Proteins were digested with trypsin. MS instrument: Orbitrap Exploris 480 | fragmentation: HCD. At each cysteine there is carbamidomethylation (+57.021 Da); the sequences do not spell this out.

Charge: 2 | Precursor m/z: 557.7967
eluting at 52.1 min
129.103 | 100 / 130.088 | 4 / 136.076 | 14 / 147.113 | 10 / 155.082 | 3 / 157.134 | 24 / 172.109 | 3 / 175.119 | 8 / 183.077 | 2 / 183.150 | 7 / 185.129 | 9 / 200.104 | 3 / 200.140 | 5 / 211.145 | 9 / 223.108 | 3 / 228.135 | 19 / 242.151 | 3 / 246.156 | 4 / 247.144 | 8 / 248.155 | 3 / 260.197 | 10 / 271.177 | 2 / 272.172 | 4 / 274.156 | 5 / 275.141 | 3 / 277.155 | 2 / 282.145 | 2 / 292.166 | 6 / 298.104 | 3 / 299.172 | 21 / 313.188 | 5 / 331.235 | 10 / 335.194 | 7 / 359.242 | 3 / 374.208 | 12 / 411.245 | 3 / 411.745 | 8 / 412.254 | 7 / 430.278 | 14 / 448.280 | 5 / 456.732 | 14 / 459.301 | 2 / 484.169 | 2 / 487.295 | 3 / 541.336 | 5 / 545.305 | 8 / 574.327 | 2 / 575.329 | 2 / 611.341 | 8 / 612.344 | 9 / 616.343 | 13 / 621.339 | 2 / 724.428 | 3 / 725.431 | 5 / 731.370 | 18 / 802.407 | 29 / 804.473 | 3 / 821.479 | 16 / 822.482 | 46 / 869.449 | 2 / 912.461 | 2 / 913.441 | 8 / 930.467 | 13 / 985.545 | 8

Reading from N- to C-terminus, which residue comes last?
Arginine (R)

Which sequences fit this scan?
ALQADADALAR, very strong, 99%

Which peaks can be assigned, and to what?
- y1, 175.12
- y2, 246.16
- y3, 359.24
- y4, 430.28
- y5, 545.31
- y6, 616.34
- y7, 731.37
- y8, 802.41
- y9, 930.47
- b2, 185.13
- b3, 313.19
- y9-H2O, 912.46
- y9-NH3, 913.44
- y9-H2O^2, 456.73
- a2, 157.13
Likely co-fragmented peptide: KYPLYLSTK [z=2] - y1 147.11, b2 292.17, y3 335.19, y4 448.28, y5 611.34, y6 724.43, y7 821.48